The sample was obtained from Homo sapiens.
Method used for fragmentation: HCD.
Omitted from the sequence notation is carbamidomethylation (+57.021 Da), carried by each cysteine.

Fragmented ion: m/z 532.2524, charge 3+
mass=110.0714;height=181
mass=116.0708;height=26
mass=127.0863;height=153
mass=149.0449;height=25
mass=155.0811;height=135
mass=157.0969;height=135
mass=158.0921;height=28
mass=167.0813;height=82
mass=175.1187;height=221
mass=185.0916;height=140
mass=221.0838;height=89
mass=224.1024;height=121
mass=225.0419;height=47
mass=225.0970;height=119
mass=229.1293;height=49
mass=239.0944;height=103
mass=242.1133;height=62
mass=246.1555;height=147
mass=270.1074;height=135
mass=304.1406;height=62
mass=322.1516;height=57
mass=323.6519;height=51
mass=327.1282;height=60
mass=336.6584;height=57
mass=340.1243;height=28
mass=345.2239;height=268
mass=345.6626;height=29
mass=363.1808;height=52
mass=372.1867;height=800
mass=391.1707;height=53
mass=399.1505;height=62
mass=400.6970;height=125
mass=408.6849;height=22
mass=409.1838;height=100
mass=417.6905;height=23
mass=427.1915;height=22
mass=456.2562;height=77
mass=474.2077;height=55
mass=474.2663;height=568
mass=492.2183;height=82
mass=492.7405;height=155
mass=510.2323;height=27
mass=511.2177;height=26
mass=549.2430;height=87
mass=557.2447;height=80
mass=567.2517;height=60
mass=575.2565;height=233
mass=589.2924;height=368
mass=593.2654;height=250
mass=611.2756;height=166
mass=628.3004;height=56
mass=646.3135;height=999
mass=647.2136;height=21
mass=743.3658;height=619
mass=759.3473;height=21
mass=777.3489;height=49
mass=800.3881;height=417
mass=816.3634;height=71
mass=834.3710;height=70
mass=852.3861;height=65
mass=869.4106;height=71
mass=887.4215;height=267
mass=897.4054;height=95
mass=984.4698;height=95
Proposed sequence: PSHSTTPSGPGDEVAR
Reliability: very high
Also possible: -
Mods: none
Mass error: -1.8 ppm
Cleavages seen: 14 of 15
Source protein: Arfaptin-2 (ARFIP2, P53365)
Location: 71-86
Species: Homo sapiens
Peaks accounted for:
110.0714,immonium H
127.0863,internal-GP-CO
155.0811,internal-GP
157.0969,a2
158.0921,y1-NH3
167.0813,b2-H2O
175.1187,y1
185.0916,b2
224.1024,internal-PSG-H2O
225.0970,internal-SH
229.1293,y2-NH3
242.1133,internal-PSG
246.1555,y2
270.1074,internal-PGD
304.1406,b3-H2O
322.1516,b3
327.1282,internal-GPGD
345.2239,y3
345.6626,b7-H2O²⁺
363.1808,y7-H2O²⁺
372.1867,y7²⁺
391.1707,b4-H2O
399.1505,internal-PGDE
400.6970,y8²⁺
409.1838,b4
417.6905,b9-H2O²⁺
427.1915,internal-HSTT
456.2562,y4-H2O
474.2663,y4
492.2183,b5-H2O
492.7405,y10²⁺
510.2323,b5
511.2177,internal-PSGPGD
589.2924,y5
593.2654,b6-H2O
611.2756,b6
628.3004,y6-H2O
646.3135,y6
743.3658,y7
777.3489,b8-H2O
800.3881,y8
834.3710,b9-H2O
852.3861,b9
869.4106,y9-H2O
887.4215,y9
984.4698,y10